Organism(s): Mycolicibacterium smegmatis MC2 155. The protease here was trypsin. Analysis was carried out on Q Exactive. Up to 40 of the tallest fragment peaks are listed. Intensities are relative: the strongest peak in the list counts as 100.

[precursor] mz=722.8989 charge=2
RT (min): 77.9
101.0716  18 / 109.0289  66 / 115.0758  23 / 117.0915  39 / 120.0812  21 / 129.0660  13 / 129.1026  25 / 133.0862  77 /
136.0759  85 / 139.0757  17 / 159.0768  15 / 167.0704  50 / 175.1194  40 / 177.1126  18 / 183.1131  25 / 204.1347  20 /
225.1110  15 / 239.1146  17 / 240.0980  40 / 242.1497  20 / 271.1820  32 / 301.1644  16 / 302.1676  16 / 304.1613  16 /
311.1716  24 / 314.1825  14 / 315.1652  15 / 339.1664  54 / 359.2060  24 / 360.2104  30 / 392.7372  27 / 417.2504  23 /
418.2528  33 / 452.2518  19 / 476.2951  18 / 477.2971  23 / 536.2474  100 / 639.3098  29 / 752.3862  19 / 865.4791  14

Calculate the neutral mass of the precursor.
Applying (m/z − 1.00728) × 2 yields 1443.783 Da.

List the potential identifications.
{"[Gln->pyro-Glu]-QQVIQLLSGYQGK": 0.90}

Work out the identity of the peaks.
101.0716 = imm. Q | 129.1026 = y1-H2O | 136.0759 = imm. Y | 204.1347 = y2 | 240.0980 = b2 | 311.1716 = a3 | 314.1825 = y3-H2O | 315.1652 = y3-NH3 | 339.1664 = b3 | 452.2518 = b4 | 639.3098 = y6 | 865.4791 = y8

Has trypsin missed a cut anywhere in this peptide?
No missed sites.

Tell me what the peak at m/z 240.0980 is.
Peak m/z 240.0980 -> b2: the first 2 residues (QQ), charge 1+.